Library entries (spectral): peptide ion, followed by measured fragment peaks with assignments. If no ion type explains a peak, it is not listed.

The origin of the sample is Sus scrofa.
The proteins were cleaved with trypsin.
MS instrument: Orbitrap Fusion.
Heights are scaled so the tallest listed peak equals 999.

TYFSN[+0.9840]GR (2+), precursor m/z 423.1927
- 744.339	24 = y_6
- 581.275	385 = y_5
- 564.253	30 = y_5-NH3
- 563.264	32 = y_5-H2O
- 434.205	211 = y_4
- 417.179	32 = y_4-NH3
- 416.194	14 = y_4-H2O
- 347.172	167 = y_3
- 330.145	54 = y_3-NH3
- 329.161	23 = y_3-H2O
- 265.122	69 = b_2
- 237.126	999 = a_2
- 235.111	11 = internal-FS
- 232.143	610 = y_2
- 215.116	34 = y_2-NH3
- 207.115	17 = internal-FS-CO
- 175.121	84 = y_1
- 158.094	41 = y_1-NH3
- 136.077	205 = imm Y
- 120.082	105 = imm F
- 112.088	16 = imm R-NH3
Chance of being right: 99%

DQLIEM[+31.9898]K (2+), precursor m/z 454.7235
- 776.393	100 = y_6-NH3
- 665.360	432 = y_5
- 552.275	562 = y_4
- 439.190	428 = y_3
- 421.180	999 = y_3-H2O
- 406.168	89 = internal-IEM[+31.9898]
- 388.209	46 = y_6-H2O++
- 357.181	91 = b_3
- 356.221	33 = internal-LIE
- 340.154	47 = b_3-NH3
- 310.146	913 = y_2
- 293.083	98 = internal-EM[+31.9898]
- 292.135	91 = y_2-H2O
- 275.072	75 = internal-EM[+31.9898]-H2O
- 265.088	28 = internal-EM[+31.9898]-CO
- 244.095	785 = b_2
- 243.136	101 = internal-IE
- 227.177	70 = internal-LI
- 227.068	284 = b_2-NH3
- 226.084	155 = b_2-H2O
- 216.100	73 = a_2
- 215.141	30 = internal-IE-CO
- 199.182	126 = internal-LI-CO
- 147.114	244 = y_1
- 130.087	105 = y_1-NH3
- 129.103	232 = y_1-H2O
- 101.072	22 = imm Q
Chance of being right: 90%

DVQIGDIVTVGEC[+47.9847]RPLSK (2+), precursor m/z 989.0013
- 1521.772	254 = y_14
- 1464.742	65 = y_13
- 1349.724	128 = y_12
- 1236.638	430 = y_11
- 1219.602	47 = y_11-NH3
- 1137.569	893 = y_10
- 1119.568	48 = y_10-H2O
- 1036.519	352 = y_9
- 1022.566	69 = b_10-H2O
- 941.501	36 = b_9
- 937.450	999 = y_8
- 923.493	36 = b_9-H2O
- 880.427	42 = y_7
- 840.448	95 = b_8
- 751.385	230 = y_6
- 741.386	218 = b_7
- 733.376	36 = y_6-H2O
- 724.363	49 = b_7-NH3
- 628.303	187 = b_6
- 610.288	62 = b_6-H2O
- 600.391	195 = y_5
- 513.270	51 = b_5
- 494.172	167 = internal-GEC[+47.9847]R
- 456.250	141 = b_4
- 444.287	688 = y_4
- 414.203	117 = internal-QIGD
- 385.215	53 = internal-GDIV
- 343.165	487 = b_3
- 308.106	37 = internal-C[+47.9847]R
- 286.143	72 = internal-IGD
- 234.147	122 = y_2
- 228.136	47 = internal-VQ
- 215.105	153 = b_2
- 187.110	131 = a_2
Chance of being right: 90%